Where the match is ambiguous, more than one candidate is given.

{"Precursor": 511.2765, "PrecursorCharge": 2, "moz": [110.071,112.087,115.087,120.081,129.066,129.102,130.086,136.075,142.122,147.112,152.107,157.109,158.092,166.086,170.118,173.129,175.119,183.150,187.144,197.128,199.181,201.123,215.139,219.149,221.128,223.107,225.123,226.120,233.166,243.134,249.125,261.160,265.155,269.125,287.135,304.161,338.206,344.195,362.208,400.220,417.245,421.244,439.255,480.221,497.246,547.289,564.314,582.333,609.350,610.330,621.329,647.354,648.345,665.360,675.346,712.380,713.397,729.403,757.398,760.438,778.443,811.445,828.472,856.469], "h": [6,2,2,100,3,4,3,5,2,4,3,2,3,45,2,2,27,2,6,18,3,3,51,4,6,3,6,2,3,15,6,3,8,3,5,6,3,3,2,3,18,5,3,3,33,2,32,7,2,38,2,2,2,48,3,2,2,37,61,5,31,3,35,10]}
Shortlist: {"RPQDIFVF": 0.90}
Mods: none
Precursor error: -0.8 ppm
Matched intensity: 50%
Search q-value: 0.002
Protein match: Vacuolar protein sorting-associated protein 45 (LOC118274551, A0A2H1V8P9)
Location: 504-511
Protein's organism: Spodoptera frugiperda
Measured neutral mass: 1020.538 Da
Peptide ends: one end was not made by the enzyme
Marked peaks:
  112.087 imm(R-17)
  120.081 imm(F)
  166.086 y1
  249.125 b4^2+
  265.155 y2
  480.221 b4-17
  497.246 b4
  582.333 a5
  610.330 b5
  729.403 a6
  757.398 b6
  828.472 a7
  856.469 b7

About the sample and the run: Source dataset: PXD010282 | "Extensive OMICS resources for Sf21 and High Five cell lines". Species in the dataset: Spodoptera frugiperda and Trichoplusia ni. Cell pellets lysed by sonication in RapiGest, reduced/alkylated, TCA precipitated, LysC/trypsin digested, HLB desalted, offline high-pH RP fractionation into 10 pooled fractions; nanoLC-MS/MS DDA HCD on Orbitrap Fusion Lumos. Recorded for this sample: strain: Sf21; material: cells; extract: tryptic peptides, high pH reversed-phase prefractionated; method: MaxQuant Andromeda peak list, HCD FTMS. The protease used was trypsin. Peaks come from MaxQuant's processed lists, in which most multiply charged fragments are given as 1+.